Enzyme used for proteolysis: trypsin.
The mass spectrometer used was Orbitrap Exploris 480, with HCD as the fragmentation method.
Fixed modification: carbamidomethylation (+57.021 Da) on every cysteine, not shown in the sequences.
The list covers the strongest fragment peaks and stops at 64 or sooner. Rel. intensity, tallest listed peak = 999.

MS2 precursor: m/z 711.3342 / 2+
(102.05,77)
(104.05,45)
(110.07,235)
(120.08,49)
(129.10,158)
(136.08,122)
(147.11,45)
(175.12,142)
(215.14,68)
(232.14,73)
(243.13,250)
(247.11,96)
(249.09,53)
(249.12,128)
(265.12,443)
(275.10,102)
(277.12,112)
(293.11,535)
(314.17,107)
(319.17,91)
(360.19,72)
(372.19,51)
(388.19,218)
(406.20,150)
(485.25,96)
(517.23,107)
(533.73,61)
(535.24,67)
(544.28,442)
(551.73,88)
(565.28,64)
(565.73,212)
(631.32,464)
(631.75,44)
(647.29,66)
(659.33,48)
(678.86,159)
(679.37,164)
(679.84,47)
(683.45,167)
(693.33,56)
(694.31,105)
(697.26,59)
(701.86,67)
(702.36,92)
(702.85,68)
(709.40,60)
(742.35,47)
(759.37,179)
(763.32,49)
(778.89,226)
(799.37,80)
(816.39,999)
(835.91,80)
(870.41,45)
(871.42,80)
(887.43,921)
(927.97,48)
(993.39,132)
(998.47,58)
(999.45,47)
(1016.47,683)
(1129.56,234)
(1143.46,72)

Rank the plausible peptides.
EYLEAGQSPQSGR
ID confidence: 0.99

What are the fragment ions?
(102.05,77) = a1
(104.05,45) = n/a
(110.07,235) = n/a
(120.08,49) = n/a
(129.10,158) = n/a
(136.08,122) = imm. Y
(147.11,45) = n/a
(175.12,142) = y1
(215.14,68) = internal LE-CO
(232.14,73) = y2
(243.13,250) = internal LE
(247.11,96) = n/a
(249.09,53) = n/a
(249.12,128) = n/a
(265.12,443) = a2
(275.10,102) = b2-H2O
(277.12,112) = n/a
(293.11,535) = b2
(314.17,107) = internal LEA
(319.17,91) = y3
(360.19,72) = n/a
(372.19,51) = n/a
(388.19,218) = b3-H2O
(406.20,150) = b3
(485.25,96) = n/a
(517.23,107) = b4-H2O
(533.73,61) = n/a
(535.24,67) = b4
(544.28,442) = y5
(551.73,88) = n/a
(565.28,64) = y11²⁺
(565.73,212) = n/a
(631.32,464) = y6
(631.75,44) = n/a
(647.29,66) = n/a
(659.33,48) = n/a
(678.86,159) = n/a
(679.37,164) = n/a
(679.84,47) = n/a
(683.45,167) = n/a
(693.33,56) = n/a
(694.31,105) = n/a
(697.26,59) = n/a
(701.86,67) = n/a
(702.36,92) = n/a
(702.85,68) = n/a
(709.40,60) = n/a
(742.35,47) = y7-NH3
(759.37,179) = y7
(763.32,49) = n/a
(778.89,226) = n/a
(799.37,80) = y8-NH3
(816.39,999) = y8
(835.91,80) = n/a
(870.41,45) = y9-NH3
(871.42,80) = n/a
(887.43,921) = y9
(927.97,48) = n/a
(993.39,132) = n/a
(998.47,58) = y10-H2O
(999.45,47) = y10-NH3
(1016.47,683) = y10
(1129.56,234) = y11
(1143.46,72) = n/a